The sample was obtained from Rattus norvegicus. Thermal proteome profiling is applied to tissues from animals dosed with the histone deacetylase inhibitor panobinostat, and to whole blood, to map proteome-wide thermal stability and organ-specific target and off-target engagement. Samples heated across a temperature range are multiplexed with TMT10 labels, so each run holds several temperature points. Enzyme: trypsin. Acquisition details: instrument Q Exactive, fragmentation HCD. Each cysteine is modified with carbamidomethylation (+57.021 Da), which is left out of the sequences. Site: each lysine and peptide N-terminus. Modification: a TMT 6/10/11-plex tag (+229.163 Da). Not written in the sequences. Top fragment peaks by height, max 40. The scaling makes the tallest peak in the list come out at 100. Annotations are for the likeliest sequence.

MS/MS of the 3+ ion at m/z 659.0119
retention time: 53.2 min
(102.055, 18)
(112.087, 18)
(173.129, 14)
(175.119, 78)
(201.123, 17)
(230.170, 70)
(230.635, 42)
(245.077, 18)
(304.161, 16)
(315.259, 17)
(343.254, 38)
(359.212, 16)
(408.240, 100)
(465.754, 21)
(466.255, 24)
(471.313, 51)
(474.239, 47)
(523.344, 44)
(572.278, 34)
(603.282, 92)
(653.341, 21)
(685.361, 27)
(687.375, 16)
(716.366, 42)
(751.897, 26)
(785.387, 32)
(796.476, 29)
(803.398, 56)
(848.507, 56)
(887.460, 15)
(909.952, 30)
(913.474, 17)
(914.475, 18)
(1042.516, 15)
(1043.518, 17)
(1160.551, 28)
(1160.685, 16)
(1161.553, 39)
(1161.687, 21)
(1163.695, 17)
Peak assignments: immonium E (102.055), immonium R-NH3 (112.087), int. IS-CO (173.129), y1 (175.119), int. IS (201.123), whole tag (230.170), y3(2+) (230.635), int. DE (245.077), y2 (304.161), b1 (359.212), y6(2+) (408.240), y7(2+) (465.754), y7(2+) iso1 (466.255), b2 (474.239), y4-NH3 (572.278), b3 (603.282), parent-NH3(3+) (653.341), y5-NH3 (685.361), b4 (716.366), b5-H2O (785.387), b5 (803.398), y7-NH3 (913.474), y7-NH3 iso1 (914.475), y8-NH3 (1042.516), y8-NH3 iso1 (1043.518), b8 (1160.551), b8 iso1 (1161.553)
Best candidate: EDEISLEDLIERER (prob. 99%)
Mods: only the fixed ones | Molecular formula: C80[13C]4H140N21[15N]O32 | Calculated mass: 1974.0109 Da | Explained intensity: 71% | Bonds covered: 10 of 13 | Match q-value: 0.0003 | Taxon: Rattus norvegicus | Precursor neutral mass: 1974.014 Da | Stretches of unproven order: L6-E7, L9-E11